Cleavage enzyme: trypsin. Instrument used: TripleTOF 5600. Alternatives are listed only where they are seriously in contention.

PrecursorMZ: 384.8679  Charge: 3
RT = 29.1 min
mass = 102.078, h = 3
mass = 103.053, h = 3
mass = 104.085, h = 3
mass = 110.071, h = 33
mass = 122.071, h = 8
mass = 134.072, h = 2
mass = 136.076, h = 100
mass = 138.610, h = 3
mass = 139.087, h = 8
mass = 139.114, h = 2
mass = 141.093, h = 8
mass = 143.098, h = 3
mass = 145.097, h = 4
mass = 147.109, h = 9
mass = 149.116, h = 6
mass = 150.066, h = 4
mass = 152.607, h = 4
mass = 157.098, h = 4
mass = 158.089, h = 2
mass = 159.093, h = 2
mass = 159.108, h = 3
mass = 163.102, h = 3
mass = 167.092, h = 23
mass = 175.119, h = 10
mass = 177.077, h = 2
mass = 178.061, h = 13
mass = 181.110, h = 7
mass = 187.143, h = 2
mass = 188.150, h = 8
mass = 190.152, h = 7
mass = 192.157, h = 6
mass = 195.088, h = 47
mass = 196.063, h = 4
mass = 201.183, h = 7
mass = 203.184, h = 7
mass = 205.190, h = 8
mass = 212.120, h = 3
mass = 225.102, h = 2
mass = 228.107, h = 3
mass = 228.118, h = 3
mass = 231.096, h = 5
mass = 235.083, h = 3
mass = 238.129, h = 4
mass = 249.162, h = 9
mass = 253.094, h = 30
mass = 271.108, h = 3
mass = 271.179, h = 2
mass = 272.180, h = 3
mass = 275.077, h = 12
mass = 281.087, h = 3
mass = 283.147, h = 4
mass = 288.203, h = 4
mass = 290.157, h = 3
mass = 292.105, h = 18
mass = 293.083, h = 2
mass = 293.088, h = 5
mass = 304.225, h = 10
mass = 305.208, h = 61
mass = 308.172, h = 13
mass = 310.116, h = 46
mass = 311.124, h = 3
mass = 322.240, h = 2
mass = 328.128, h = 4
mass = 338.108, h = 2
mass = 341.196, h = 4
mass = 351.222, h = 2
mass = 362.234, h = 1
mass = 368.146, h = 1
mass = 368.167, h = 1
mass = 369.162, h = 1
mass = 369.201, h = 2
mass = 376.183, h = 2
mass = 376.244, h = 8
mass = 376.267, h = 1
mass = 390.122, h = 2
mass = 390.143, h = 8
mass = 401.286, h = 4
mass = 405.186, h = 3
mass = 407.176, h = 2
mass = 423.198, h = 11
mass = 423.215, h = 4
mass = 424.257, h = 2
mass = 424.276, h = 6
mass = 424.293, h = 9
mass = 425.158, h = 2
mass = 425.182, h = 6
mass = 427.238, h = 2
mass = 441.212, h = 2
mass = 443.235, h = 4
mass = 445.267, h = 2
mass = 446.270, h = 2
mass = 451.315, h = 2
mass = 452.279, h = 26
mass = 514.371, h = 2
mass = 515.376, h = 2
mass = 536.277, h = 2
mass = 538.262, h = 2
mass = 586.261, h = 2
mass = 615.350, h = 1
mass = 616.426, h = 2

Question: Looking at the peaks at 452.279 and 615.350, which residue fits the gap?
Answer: Delta = 163.071; match: tyrosine (Y) (residue mass 163.063).

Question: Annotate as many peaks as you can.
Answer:
- 231.096: y2+
- 425.182: y4+
- 538.262: y5+
- 452.279: b1+
- 615.350: b2+
- 424.293: a1+
- 308.172: internal IGH
- 310.116: internal GHD
- 423.198: internal IGHD
- 110.071: immonium H
- 136.076: immonium Y

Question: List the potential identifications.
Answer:
- (+304.21)-FYIGHDP [0.85]
- another sequence or form [0.15]

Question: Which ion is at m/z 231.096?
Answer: At m/z 231.096 the ion is y2+, which denotes the last 2 residues (DP), charge 1+.

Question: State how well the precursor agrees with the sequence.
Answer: Calculation gives m/z 384.8712, hence an error of -8.6 ppm.

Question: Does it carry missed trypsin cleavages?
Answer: It has none.

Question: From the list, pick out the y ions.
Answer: y2, y4 and y5.